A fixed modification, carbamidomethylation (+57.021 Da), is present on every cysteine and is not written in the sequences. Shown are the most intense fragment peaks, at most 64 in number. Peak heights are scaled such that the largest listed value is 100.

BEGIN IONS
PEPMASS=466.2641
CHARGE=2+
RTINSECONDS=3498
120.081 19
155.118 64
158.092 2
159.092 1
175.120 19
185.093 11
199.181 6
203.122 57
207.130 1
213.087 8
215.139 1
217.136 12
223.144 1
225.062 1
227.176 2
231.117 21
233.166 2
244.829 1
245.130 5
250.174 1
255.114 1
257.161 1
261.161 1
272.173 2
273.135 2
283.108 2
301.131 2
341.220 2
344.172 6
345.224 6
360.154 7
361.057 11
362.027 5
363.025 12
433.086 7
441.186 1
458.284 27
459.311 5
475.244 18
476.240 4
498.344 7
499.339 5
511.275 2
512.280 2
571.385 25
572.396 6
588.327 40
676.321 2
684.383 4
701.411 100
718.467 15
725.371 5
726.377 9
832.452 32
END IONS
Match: VMLLNWR (confidence 0.99)
Molecular formula: C43H70N12O9S; Calculated mass: 930.5109 Da; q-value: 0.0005; Source protein: Potassium channel domain-containing protein (BruAb1_1368, Q57CD5); Order not shown by the fragments: N5-W6
Labelled peaks:
| m/z | ion |
|---|---|
| 175.12 | y1 |
| 475.24 | y3 |
| 588.33 | y4 |
| 701.41 | y5 |
| 832.45 | y6 |
| 231.12 | b2 |
| 158.09 | y1-NH3 |
| 344.17 | y2-NH3 |
| 684.38 | y5-NH3 |
| 203.12 | a2 |
| 199.18 | int. LL-CO |
| 217.14 | int. ML-CO |
| 227.18 | int. LL |
| 245.13 | int. ML |
| 273.14 | int. NW-CO |
| 301.13 | int. NW |
| 341.22 | int. LLN |
| 159.09 | W immonium |

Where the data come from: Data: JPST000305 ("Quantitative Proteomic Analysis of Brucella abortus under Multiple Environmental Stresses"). The sample originates from Brucella abortus. Sample details: strain: 104-M; material: cells. The digestion used trypsin. Instrument used: Q Exactive.